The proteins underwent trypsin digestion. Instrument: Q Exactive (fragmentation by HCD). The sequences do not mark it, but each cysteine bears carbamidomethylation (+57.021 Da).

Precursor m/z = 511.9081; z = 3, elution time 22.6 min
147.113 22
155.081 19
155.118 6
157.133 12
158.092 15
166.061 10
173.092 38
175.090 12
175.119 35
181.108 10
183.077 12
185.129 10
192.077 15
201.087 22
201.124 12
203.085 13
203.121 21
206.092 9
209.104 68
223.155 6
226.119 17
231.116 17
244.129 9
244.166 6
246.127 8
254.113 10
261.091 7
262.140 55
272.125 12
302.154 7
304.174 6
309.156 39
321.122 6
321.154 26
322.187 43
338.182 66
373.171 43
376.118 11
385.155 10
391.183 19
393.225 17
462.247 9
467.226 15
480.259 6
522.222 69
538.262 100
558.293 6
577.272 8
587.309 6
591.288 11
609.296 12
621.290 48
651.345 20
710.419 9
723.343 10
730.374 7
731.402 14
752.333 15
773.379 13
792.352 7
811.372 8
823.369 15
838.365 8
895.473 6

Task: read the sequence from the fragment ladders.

For the precursor at m/z 511.9081 in charge state 3+, the neutral mass is 1532.702 Da.

y-ion ladder, read starting at the C-terminus, from H2O plus a proton (19.018):
y1 175.119: +156.101 = R
y2 338.182: +163.063 = Y
y3 467.226: +129.044 = E
y4 538.262: +71.036 = A
y5 651.345: +113.083 = L/I
y6 811.372: +160.027 = C(+57.02)
Subtracting the last y ion from MH+: 722.34 = a gap (residues unknown)

Stepping through the b ions from the N-terminus, beginning from a proton (1.007):
b2 209.104: +208.097 = a gap that fits A + H (order open)
b3 322.187: +113.083 = L/I
b4 393.225: +71.038 = A
b5 480.259: +87.034 = S
b6 609.296: +129.037 = E
b7 723.343: +114.047 = N

Result: <208.097>LASENCLAEYR, incomplete where a mass is shown. L stands for leucine or isoleucine, which have the same mass.

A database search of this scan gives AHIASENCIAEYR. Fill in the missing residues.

AH accounts for the 208.097 gap (calc. 208.096).
The peptide's calculated mass is 1532.704 Da.

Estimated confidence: very strong
Assignments: 158.092 y1-NH3 | 175.119 y1 | 181.108 a2 | 209.104 b2 | 304.174 b3-H2O | 321.154 y2-NH3 | 322.187 b3 | 338.182 y2 | 393.225 b4 | 462.247 b5-H2O | 467.226 y3 | 480.259 b5 | 538.262 y4 | 591.288 b6-H2O | 609.296 b6 | 651.345 y5 | 723.343 b7 | 811.372 y6